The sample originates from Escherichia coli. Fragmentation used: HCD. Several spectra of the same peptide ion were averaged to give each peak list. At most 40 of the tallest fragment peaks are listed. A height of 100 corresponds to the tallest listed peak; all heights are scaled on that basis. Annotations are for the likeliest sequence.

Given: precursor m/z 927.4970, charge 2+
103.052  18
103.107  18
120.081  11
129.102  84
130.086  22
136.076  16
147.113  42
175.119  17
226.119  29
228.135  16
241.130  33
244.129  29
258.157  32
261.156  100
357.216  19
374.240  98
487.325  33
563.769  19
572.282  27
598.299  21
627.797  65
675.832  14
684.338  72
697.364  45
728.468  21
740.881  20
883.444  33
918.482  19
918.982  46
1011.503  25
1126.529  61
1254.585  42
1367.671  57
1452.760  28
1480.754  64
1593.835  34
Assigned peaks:
y1+ 147.113
y2+ 261.156
y3+ 374.240
y4+ 487.325
y6+ 728.468
b2+ 258.157
b5+ 598.299
b6+ 697.364
b7+ 883.444
b8+ 1011.503
b9+ 1126.529
b9++ 563.769
b10+ 1254.585
b10++ 627.797
b11+ 1367.671
b11++ 684.338
b12+ 1480.754
b12++ 740.881
b13+ 1593.835
y1-H2O+ 129.102
y1-NH3+ 130.086
y2-NH3+ 244.129
y3-NH3+ 357.216
b2-NH3+ 241.130
b11-NH3++ 675.832
a12+ 1452.760
parent-NH3++ 918.982
internal LN 228.135
Matches: {"TRPNEVWQDQLILNK": "99%"}
PTMs: none
Chemical formula: C82H132N24O25
Calculated monoisotopic mass: 1852.9795 Da
Intensity explained: 88%
Residues the ladder does not order: T1-R2, P3-E5